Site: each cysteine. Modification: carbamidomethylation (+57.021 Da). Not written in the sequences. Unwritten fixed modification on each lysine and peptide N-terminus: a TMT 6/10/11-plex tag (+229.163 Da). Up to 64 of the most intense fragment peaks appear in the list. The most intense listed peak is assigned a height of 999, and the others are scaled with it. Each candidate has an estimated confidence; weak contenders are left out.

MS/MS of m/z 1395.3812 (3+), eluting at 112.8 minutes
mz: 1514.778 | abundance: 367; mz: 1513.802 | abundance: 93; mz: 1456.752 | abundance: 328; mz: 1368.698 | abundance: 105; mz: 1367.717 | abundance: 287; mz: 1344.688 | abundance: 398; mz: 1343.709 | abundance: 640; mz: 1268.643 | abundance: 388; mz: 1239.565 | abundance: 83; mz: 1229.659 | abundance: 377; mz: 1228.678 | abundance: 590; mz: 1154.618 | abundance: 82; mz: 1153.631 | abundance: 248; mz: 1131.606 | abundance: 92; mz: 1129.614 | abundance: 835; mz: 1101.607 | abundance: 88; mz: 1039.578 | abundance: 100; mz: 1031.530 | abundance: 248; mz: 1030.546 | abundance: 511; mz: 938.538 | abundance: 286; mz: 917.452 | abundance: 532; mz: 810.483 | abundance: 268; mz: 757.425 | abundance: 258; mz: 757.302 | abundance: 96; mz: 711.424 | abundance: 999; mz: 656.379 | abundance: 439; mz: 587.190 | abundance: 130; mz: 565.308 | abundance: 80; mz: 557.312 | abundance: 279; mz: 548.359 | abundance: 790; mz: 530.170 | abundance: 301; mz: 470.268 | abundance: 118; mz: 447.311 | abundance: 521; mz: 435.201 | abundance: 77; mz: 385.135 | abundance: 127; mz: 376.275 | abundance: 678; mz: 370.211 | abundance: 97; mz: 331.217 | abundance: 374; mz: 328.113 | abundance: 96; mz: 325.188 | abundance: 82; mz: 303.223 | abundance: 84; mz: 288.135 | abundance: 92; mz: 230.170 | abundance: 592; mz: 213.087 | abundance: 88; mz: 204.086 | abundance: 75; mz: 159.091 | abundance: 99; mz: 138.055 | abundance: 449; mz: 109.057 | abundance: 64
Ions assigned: [(159.091, "imm W"), (213.087, "int(PD)"), (230.170, "cleaved tag"), (288.135, "int(TW)"), (303.223, "a1"), (328.113, "int(PDD)"), (331.217, "b1"), (376.275, "y1"), (385.135, "int(GPDD)"), (435.201, "int(TWF)"), (447.311, "y2"), (530.170, "int(PDDSD)"), (548.359, "y3"), (557.312, "b3"), (656.379, "b4"), (711.424, "y4"), (757.425, "b5"), (810.483, "y5"), (917.452, "b6"), (938.538, "y6"), (1030.546, "b7"), (1039.578, "y7"), (1101.607, "a8"), (1129.614, "b8"), (1153.631, "y8"), (1228.678, "b9"), (1268.643, "y9"), (1343.709, "b10"), (1367.717, "y10"), (1513.802, "b12"), (1514.778, "y11")]
Call: TPEVTCLVVDLGPDDSDVQITWFVDNTQVYTAK, high, 90%
Theoretical neutral mass: 4183.1077 Da
Share of listed intensity explained: 79%
Cleavages seen: 21 of 32

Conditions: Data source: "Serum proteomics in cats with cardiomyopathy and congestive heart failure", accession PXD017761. The sample comes from Felis catus. Sample conditions: material: serum. The enzyme used for digestion was trypsin. The mass spectrometer used for acquisition was Q Exactive.